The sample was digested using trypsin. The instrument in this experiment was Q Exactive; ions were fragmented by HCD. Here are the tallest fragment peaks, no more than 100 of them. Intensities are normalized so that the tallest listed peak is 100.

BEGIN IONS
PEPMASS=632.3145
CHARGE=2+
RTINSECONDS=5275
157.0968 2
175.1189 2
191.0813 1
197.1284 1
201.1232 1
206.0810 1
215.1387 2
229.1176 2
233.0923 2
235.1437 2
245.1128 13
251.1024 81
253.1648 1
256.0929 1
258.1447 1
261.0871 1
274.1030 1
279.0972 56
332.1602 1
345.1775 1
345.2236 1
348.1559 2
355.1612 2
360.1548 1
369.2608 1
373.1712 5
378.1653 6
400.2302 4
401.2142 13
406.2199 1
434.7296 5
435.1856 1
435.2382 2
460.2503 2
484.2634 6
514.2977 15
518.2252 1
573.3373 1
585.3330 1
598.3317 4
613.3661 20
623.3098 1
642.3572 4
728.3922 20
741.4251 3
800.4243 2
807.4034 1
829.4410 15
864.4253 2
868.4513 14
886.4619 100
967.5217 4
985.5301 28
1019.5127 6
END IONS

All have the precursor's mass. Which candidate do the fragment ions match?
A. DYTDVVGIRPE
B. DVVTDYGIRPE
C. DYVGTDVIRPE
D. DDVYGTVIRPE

C
b and y ions that find a matching peak: 6 for A, 4 for B, 12 for C and 5 for D.

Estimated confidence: 99%
Ions assigned:
157.0968	int. VG
245.1128	y2+
251.1024	a2+
256.0929	int. GTD-H2O
258.1447	int. VGT
261.0871	b2-H2O+
274.1030	int. GTD
279.0972	b2+
360.1548	b3-H2O+
369.2608	int. VIR
373.1712	int. VGTD
378.1653	b3+
401.2142	y3+
406.2199	y7-H2O++
434.7296	y8-H2O++
435.1856	b4+
484.2634	y9-H2O++
514.2977	y4+
518.2252	b5-H2O+
613.3661	y5+
623.3098	precursor-H2O++
728.3922	y6+
829.4410	y7+
868.4513	y8-H2O+
886.4619	y8+
967.5217	y9-H2O+
985.5301	y9+
1019.5127	b9+